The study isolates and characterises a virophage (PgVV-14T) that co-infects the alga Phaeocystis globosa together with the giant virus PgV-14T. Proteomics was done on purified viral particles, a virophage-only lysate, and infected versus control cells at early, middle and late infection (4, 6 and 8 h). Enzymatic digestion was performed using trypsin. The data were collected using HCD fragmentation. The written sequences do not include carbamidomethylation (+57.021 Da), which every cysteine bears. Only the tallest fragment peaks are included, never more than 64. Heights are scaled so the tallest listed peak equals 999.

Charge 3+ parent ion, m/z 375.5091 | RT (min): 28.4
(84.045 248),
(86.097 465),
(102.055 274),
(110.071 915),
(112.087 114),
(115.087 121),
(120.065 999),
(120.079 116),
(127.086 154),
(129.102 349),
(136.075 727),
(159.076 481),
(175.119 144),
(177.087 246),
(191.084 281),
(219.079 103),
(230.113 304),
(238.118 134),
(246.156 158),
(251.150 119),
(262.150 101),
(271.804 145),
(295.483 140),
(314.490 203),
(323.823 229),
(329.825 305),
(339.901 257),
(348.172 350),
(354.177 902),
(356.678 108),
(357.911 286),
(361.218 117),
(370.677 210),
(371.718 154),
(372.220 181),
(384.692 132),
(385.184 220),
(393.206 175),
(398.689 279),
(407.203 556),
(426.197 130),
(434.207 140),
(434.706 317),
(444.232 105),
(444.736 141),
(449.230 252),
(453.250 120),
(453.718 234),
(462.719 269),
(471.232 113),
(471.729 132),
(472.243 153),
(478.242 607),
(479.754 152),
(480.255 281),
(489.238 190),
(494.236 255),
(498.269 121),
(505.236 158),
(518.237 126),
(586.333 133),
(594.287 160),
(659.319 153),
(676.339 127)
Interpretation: M(ox)AGVDHIHAGT
Match confidence: very strong
Formula: C46H73N15O16S
Matched intensity: 42%
Bond coverage: 6 of 10
Peptide ends: one end was not made by the enzyme
Fragment ions: 86.097 -> imm. L/I, 102.055 -> y1-H2O, 110.071 -> imm. H, 120.065 -> y1, 159.076 -> y2-H2O, 177.087 -> y2, 191.084 -> a2, 219.079 -> b2, 230.113 -> y3-H2O, 354.177 -> prec-CH4SO+++, 370.677 -> b7++, 385.184 -> y4, 426.197 -> b5-CH4SO, 453.718 -> y9++, 480.255 -> y5-H2O, 489.238 -> y10++, 494.236 -> b10-H2O++, 498.269 -> y5, 676.339 -> b7-CH4SO